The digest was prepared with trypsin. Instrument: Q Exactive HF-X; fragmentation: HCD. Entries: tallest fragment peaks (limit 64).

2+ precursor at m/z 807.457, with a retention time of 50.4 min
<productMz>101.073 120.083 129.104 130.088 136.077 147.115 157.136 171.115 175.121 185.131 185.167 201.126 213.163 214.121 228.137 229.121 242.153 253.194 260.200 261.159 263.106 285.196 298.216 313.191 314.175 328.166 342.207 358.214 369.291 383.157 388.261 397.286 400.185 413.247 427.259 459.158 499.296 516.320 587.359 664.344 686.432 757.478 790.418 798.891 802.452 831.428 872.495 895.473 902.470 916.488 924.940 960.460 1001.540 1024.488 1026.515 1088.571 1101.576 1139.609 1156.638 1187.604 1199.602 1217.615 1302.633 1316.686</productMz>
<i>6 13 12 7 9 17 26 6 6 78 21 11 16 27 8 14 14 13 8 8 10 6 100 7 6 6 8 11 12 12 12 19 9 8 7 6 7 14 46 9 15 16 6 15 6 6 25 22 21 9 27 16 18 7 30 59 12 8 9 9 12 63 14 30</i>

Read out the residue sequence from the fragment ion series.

The precursor sits at m/z 807.457 with charge 2+, so the neutral mass is 1612.899 Da.

y series | from C-terminus | start H2O + H+ (19.018):
y1 147.115: +128.097 = K
y2 260.200: +113.085 = L/I
y3 388.261: +128.061 = Q
y4 516.320: +128.059 = Q
y5 587.359: +71.039 = A
y6 686.432: +99.073 = V
y 872.495: +186.063 = a gap (could be W, or A + D, or E + G, in either order)
y 1001.540: +129.045 = E
y 1088.571: +87.031 = S
y 1217.615: +129.044 = E
y 1316.686: +99.071 = V
From the last y ion to the intact peptide (MH+): 297.22 = a stretch that the mass alone does not identify

b series from the N-terminal end, starting value H+ (1.007):
b2 185.131: +184.124 = a gap (could be A + L/I, in either order)
b3 298.216: +113.085 = L/I
b4 397.286: +99.070 = V

From these steps alone: <gap 184.124>LVESE<gap 186.063>VAQQLK. I and L are not distinguished.

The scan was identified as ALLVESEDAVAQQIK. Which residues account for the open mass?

184.124 Da is AL, whose residues add up to 184.121.
186.063 Da is DA, whose residues add up to 186.064.
Peptide mass: 1612.867 Da (calculated).

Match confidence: 90%
Fragment matches: {"immonium Q": 101.073, "y1-H2O": 129.104, "y1-NH3": 130.088, "y1": 147.115, "a2": 157.136, "AV internal": 171.115, "b2": 185.131, "LV-CO internal": 185.167, "VE-CO internal": 201.126, "LV internal": 213.163, "VE internal": 229.121, "QI internal": 242.153, "y2": 260.200, "b3": 298.216, "AQQ internal": 328.166, "LVE internal": 342.207, "a4": 369.291, "y3": 388.261, "b4": 397.286, "y4-NH3": 499.296, "y4": 516.320, "y5": 587.359, "y6": 686.432, "y8": 872.495, "y9": 1001.540, "y10": 1088.571, "y11-H2O": 1199.602, "y11": 1217.615, "y12": 1316.686}